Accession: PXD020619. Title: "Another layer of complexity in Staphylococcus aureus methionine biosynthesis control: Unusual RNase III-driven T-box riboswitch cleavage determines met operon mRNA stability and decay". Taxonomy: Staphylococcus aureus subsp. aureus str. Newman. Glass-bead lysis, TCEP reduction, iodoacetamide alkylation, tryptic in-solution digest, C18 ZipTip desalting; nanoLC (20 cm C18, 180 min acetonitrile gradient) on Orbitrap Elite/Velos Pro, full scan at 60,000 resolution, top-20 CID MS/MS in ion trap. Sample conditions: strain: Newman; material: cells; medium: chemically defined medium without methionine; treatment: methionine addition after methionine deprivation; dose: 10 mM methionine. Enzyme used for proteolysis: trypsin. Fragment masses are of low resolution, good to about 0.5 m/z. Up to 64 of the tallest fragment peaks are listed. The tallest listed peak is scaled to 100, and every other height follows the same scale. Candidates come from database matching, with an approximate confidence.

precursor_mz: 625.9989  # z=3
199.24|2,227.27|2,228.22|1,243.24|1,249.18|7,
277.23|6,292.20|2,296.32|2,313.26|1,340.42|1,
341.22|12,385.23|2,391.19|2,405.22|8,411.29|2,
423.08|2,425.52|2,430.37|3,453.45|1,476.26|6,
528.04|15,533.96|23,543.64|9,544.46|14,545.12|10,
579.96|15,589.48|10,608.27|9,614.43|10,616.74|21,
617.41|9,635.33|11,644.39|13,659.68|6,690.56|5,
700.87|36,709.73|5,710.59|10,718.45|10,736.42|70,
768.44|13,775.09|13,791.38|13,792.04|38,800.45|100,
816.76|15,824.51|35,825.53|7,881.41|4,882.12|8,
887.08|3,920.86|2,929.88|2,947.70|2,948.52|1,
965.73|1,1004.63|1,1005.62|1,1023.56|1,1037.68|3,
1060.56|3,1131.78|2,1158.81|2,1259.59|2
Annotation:
341.22	y2 +WK[Label:13C(6)15N(2)]
1158.81	y10
579.96	y10 2+
644.39	y11 2+ +E
700.87	y12 2+ +L
736.42	y13 2+ +A
800.45	y14 2+ +Q
533.96	y14 3+
882.12	y15 2+ +Y
277.23	b2 +LY
405.22	b3 +Q
476.26	b4 +A
589.48	b5 +L
718.45	b6 +E
768.44	b14 2+
635.33	y11-H2O 2+
791.38	y14-H2O 2+
249.18	a2
Likeliest peptide: LYQALEPLGDSK[Label:13C(6)15N(2)]PDWK[Label:13C(6)15N(2)]
Match confidence: 65%
Lower-ranked matches: LYQALEPLGDSKLDWK (35%)
Observed mass: 1874.975 Da